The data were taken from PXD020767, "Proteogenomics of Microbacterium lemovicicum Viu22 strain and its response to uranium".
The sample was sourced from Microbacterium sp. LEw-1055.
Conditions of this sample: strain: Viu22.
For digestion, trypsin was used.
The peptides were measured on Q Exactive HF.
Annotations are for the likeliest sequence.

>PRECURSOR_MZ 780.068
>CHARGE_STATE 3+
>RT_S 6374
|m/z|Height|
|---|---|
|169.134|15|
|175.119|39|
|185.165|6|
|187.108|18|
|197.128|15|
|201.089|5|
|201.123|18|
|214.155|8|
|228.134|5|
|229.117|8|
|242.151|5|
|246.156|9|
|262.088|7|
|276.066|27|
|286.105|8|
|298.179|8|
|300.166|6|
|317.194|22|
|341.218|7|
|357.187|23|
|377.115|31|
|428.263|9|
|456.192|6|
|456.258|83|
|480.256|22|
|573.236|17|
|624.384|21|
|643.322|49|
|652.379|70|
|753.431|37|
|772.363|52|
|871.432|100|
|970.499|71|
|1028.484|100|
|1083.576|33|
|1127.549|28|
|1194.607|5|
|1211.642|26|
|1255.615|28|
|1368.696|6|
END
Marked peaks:
ion	m/z
y(1) +R	175.119
y(2) +A	246.156
y(3) +A	317.194
y(4) +Y	480.256
y(5) +Y	643.322
y(6) +E	772.363
y(7) +V	871.432
y(8) +V	970.499
y(9) +L	1083.576
y(10) +Q	1211.642
b(3) +RAE	357.187
b(4) +V	456.258
b(6) +PV	652.379
b(7) +T	753.431
b(9) +C[Carbamidomethyl]D	1028.484
b(10) +V	1127.549
b(11) +Q	1255.615
b(12) +L	1368.696
y(3)-NH3	300.166
y(10)-NH3	1194.607
a(4)	428.263
a(6)	624.384
internal VP-CO	169.134
internal VP	197.128
internal AE	201.089
internal VT	201.123
internal QL-CO	214.155
internal VQ	228.134
internal EV	229.117
internal QL	242.151
internal TC[Carbamidomethyl]	262.088
internal C[Carbamidomethyl]D	276.066
internal PVT	298.179
internal VQL	341.218
internal TC[Carbamidomethyl]D	377.115
internal PVTC[Carbamidomethyl]D	573.236
Candidates:
* RAEVPVTC[Carbamidomethyl]DVQLVVEYYAAR: firm
Modified residues: carbamidomethylation on C8
Calculated monoisotopic mass: 2337.1787 Da
Share of listed intensity explained: 96%
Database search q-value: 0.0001
Protein match: Small ribosomal subunit protein uS4 (rpsD, A0A147ESQ4)
Stretches of unproven order: R1-E3, P5-V6, C8-D9